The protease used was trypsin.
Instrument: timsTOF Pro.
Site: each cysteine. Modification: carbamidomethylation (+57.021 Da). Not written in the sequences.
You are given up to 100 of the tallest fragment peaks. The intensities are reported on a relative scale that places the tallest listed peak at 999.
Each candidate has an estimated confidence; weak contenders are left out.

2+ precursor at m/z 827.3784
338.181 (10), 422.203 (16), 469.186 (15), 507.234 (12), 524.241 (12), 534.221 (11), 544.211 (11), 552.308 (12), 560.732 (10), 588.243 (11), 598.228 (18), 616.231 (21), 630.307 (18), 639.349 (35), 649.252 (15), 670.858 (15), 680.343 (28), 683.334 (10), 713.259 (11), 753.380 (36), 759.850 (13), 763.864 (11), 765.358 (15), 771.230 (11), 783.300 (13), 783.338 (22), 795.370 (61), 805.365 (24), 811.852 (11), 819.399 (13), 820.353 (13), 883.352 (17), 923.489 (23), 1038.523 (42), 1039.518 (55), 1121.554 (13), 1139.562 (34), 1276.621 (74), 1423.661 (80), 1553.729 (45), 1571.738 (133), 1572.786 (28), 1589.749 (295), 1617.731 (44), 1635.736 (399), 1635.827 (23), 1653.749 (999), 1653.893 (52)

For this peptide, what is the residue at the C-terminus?
R = arginine.

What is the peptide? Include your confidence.
ETM(ox)HTDGINSLTYR (firm)

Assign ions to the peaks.
338.181 -> y2; 422.203 -> y3-NH3; 552.308 -> y4; 588.243 -> a5; 598.228 -> b5-H2O; 616.231 -> b5; 630.307 -> y11-NH3^2+; 639.349 -> y5; 713.259 -> b6-H2O; 753.380 -> y6; 883.352 -> b8-H2O; 923.489 -> y8; 1038.523 -> y9; 1039.518 -> y9 iso1; 1121.554 -> y10-H2O; 1139.562 -> y10; 1276.621 -> y11; 1423.661 -> y12; 1653.749 -> p